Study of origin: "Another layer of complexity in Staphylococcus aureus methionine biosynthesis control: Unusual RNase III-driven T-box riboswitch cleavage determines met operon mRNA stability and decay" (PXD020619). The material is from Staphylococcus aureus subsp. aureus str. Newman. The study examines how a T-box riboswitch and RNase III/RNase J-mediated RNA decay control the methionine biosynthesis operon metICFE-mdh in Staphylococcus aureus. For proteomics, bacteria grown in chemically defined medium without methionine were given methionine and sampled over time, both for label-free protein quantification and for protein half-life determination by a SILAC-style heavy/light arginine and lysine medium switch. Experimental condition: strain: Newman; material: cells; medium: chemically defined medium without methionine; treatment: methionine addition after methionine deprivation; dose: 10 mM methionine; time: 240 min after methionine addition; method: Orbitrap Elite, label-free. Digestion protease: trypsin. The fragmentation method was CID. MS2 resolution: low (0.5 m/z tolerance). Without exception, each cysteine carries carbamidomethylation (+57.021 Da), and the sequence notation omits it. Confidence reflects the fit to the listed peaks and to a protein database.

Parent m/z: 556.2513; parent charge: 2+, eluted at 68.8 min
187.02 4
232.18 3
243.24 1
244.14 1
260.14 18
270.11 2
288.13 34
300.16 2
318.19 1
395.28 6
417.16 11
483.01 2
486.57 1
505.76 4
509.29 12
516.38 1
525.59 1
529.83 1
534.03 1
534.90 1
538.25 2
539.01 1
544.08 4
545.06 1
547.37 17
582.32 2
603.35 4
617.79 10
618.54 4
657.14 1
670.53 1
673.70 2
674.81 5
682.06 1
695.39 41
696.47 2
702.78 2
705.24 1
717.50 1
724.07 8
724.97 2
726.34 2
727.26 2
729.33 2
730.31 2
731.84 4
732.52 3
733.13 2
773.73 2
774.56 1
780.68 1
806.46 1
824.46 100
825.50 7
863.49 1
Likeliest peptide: TWEWNYGR (0.99)
PTMs: none | Molecular formula: C52H66N14O14 | Precursor error: -0.2 ppm | Share of listed intensity explained: 74% | Bond coverage: 6 of 7 | From protein: lipoate--protein ligase (NWMN_0897, A0A0H3KFJ2) | Protein positions: 235-242 | Neutral mass: 1110.488 Da
Fragment matches: 232.18: y2+, 395.28: y3+, 509.29: y4+, 695.39: y5+, 824.46: y6+, 505.76: y7++, 288.13: b2+, 417.16: b3+, 603.35: b4+, 260.14: a2+, 547.37: p-H2O++, 696.47: y5+ 13C, 825.50: y6+ 13C